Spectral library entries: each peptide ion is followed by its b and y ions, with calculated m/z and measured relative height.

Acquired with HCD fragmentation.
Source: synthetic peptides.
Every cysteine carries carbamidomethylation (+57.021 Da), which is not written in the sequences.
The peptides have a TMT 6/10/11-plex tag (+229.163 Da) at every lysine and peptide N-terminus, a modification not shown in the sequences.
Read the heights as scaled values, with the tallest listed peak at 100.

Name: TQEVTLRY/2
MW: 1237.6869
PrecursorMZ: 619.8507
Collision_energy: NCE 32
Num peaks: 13
182.081 13 y1
331.218 19 b1
451.266 9 y3
459.276 20 b2
529.314 94 b7^2
552.314 7 y4
588.319 90 b3
651.382 44 y5
687.387 69 b4
780.425 20 y6
788.435 100 b5
901.519 38 b6
908.484 44 y7

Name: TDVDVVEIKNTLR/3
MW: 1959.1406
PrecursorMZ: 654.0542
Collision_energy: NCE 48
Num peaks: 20
175.119 63 y1
288.203 12 y2
331.218 14 b1
389.251 6 y3
430.779 1 y5^2
446.245 67 b2
487.321 3 y6^2
503.294 7 y4
545.313 12 b3
650.911 2 y9^2
660.340 100 b4
759.409 21 b5
858.477 9 b6
860.552 2 y5
973.636 3 y6
987.520 8 b7
1100.604 2 b8
1102.678 4 y7
1201.747 2 y8
1300.815 2 y9

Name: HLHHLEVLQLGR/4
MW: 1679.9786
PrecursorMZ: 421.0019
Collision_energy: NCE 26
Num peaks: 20
173.116 2 y3^2
175.119 7 y1
232.140 20 y2
237.145 1 y4^2
332.857 10 b6^3
345.224 40 y3
365.880 3 b7^3
367.229 3 b1
377.719 23 b4^2
434.261 17 b5^2
473.283 35 y4
480.313 2 b2
498.782 100 b6^2
548.317 80 b7^2
586.367 5 y5
604.859 15 b8^2
617.372 10 b3
668.888 4 b9^2
685.436 1 y6
754.431 2 b4